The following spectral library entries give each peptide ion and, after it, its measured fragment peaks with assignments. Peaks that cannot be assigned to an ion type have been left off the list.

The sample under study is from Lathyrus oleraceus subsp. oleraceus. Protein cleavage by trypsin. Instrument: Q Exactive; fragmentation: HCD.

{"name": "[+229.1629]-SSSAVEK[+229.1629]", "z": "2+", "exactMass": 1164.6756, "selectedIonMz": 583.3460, "MZ": [228.0980, 230.1701, 246.1079, 258.1454, 289.2071, 317.2021, 376.2406, 376.2754, 386.2236, 404.2339, 463.2715, 473.2566, 487.3084, 491.2660, 505.3183, 534.3084, 544.2928, 562.3032, 574.3405, 604.3861, 633.3767, 661.3724, 675.4240, 790.4133, 849.4883], "ab": [21, 1000, 17, 14, 115, 145, 63, 322, 27, 107, 82, 38, 17, 216, 217, 121, 36, 343, 41, 89, 81, 206, 64, 136, 93], "annotation": ["internal-SSA-H2O", "tag ion", "internal-SSA", "internal-SAV", "a(1)", "b(1)", "a(2)", "y(1)", "b(2)-H2O", "b(2)", "a(3)", "b(3)-H2O", "y(2)-H2O", "b(3)", "y(2)", "a(4)", "b(4)-H2O", "b(4)", "prec-H2O(2+)", "y(3)", "a(5)", "b(5)", "y(4)", "b(6)", "y(6)"]}
Match probability: 99%

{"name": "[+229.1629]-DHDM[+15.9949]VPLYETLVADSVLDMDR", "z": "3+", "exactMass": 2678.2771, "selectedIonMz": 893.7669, "MZ": [136.0756, 158.0923, 175.1188, 183.1491, 187.1440, 211.1439, 215.1390, 229.1184, 230.1700, 265.1184, 273.1195, 274.1029, 293.1131, 299.1447, 302.1348, 345.1968, 372.6623, 374.2064, 376.1497, 394.1594, 404.1594, 421.1861, 422.1966, 470.7241, 482.2565, 503.2514, 527.2653, 536.2133, 597.2817, 649.2988, 680.3190, 714.8377, 744.3182, 748.3644, 779.3860, 815.3923, 835.3970, 843.3857, 950.4235, 1021.4609, 1053.5206, 1120.5272], "ab": [297, 99, 763, 440, 75, 332, 85, 68, 199, 69, 68, 95, 94, 530, 60, 163, 1000, 141, 150, 102, 75, 398, 749, 262, 115, 84, 183, 92, 535, 66, 187, 71, 281, 79, 260, 231, 266, 548, 97, 151, 98, 134], "annotation": ["immonium Y", "y(1)-NH3", "y(1)", "internal-PL-CO", "internal-TL-CO", "internal-PL", "internal-TL", "internal-LD", "tag ion", "internal-YE-CO", "y(2)-NH3", "internal-ADS", "internal-YE", "b(3)(2+)", "internal-DSV", "b(1)", "b(4)(2+)", "internal-PLY", "internal-YET-H2O", "internal-YET", "y(3)-NH3", "y(3)", "b(5)(2+)", "b(6)(2+)", "b(2)", "internal-PLYE", "b(7)(2+)", "y(4)", "b(3)", "y(5)", "b(4)-CH4SO", "b(10)-H2O(2+)", "b(4)", "y(6)", "b(5)-CH4SO", "a(5)", "y(7)", "b(5)", "y(8)", "y(9)", "b(7)", "y(10)"]}
Match probability: 99%

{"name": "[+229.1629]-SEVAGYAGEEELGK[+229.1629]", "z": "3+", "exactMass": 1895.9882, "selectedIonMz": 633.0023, "MZ": [136.0757, 159.0763, 187.0713, 193.0970, 201.1233, 221.0916, 229.1183, 230.1701, 231.0974, 241.0817, 258.1082, 259.0924, 292.1285, 298.1032, 316.1136, 317.2021, 376.2754, 418.2500, 433.2970, 446.2446, 517.3188, 545.3131, 546.3810, 588.3556, 616.3497, 645.3765, 657.4111, 673.3712, 675.4236, 804.4676, 808.4396, 836.4344, 907.4719, 964.4929, 990.5285, 1093.5382], "ab": [549, 77, 240, 40, 28, 20, 27, 423, 71, 249, 61, 194, 24, 34, 50, 60, 249, 67, 1000, 302, 85, 272, 318, 34, 349, 25, 36, 803, 95, 38, 215, 329, 120, 94, 21, 35], "annotation": ["immonium Y", "internal-GE-CO", "internal-GE", "internal-GY-CO", "internal-EV-CO", "internal-GY", "internal-EV", "tag ion", "internal-EE-CO", "internal-EE-H2O", "internal-AGE", "internal-EE", "internal-AGY", "internal-GEE-H2O", "internal-GEE", "b(1)", "y(1)", "a(2)", "y(2)", "b(2)", "a(3)", "b(3)", "y(3)", "a(4)", "b(4)", "a(5)", "y(4)-H2O", "b(5)", "y(4)", "y(5)", "a(6)", "b(6)", "b(7)", "b(8)", "y(7)", "b(9)"]}
Match probability: 99%

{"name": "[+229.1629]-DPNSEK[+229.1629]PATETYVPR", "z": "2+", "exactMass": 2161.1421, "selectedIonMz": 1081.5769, "MZ": [112.0872, 158.0923, 175.1190, 230.1700, 255.1449, 265.1173, 272.1715, 345.1967, 371.2391, 399.1872, 487.3080, 534.3035, 556.2930, 635.3512, 663.2985, 695.8962, 744.3727, 764.3945, 772.3665, 785.4307, 806.4217, 814.9298, 896.4605, 909.4827, 1033.5317, 1129.6306, 1817.9714, 1818.9620], "ab": [49, 69, 219, 1000, 332, 46, 331, 983, 80, 53, 45, 95, 67, 229, 65, 49, 53, 65, 99, 159, 54, 95, 57, 130, 345, 45, 150, 228], "annotation": ["immonium R-NH3", "y(1)-NH3", "y(1)", "tag ion", "y(2)-NH3", "internal-TY", "y(2)", "b(1)", "y(3)", "internal-PATE", "internal-EK[+229.1629]", "y(4)", "b(3)", "y(5)", "internal-PATETY", "y(10)(2+)", "a(5)", "y(6)", "b(5)", "internal-PNSEK[+229.1629]", "b(11)-NH3(2+)", "b(11)(2+)", "b(12)(2+)", "y(14)(2+)", "y(9)", "b(6)", "y(14)", "y(14) M+1"]}
Match probability: 99%